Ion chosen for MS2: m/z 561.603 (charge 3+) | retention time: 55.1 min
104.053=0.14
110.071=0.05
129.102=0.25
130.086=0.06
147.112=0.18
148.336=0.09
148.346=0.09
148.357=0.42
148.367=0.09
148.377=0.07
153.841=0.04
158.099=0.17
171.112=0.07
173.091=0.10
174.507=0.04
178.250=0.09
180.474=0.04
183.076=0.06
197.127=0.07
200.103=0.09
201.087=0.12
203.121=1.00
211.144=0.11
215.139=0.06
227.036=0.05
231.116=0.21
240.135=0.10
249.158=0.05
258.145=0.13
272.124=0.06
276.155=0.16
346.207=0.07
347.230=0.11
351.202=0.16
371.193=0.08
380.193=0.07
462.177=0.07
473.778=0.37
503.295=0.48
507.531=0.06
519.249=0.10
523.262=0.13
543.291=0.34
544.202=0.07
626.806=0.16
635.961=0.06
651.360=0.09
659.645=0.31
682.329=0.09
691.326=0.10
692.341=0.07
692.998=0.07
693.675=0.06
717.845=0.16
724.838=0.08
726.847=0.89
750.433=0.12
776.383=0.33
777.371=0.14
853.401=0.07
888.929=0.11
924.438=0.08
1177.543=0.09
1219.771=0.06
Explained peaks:
104.05 Imm-M
129.10 y1-H2O
130.09 y1-NH3
147.11 y1
171.11 VA internal
173.09 AE-CO internal
183.08 AE-H2O internal
201.09 AE internal
203.12 a2
231.12 b2
258.15 y2-H2O
272.12 AEA internal
276.16 y2
371.19 VAEA internal
380.19 b7++
626.81 y10++
682.33 y11-H2O++
691.33 y11++
717.85 y12-H2O++
726.85 y12++
776.38 y13++
777.37 y6
924.44 y7
ID: MVAEAEKFKEEDEK
ID confidence: firm, 99%
Next best: none close
Cleavages seen: 8 of 13
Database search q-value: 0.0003
Order taken from the database: A5-K7, K9-D12

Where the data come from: Sample details: organism: Saccharomyces cerevisiae. Proteolytic enzyme: trypsin. The data were collected using HCD fragmentation.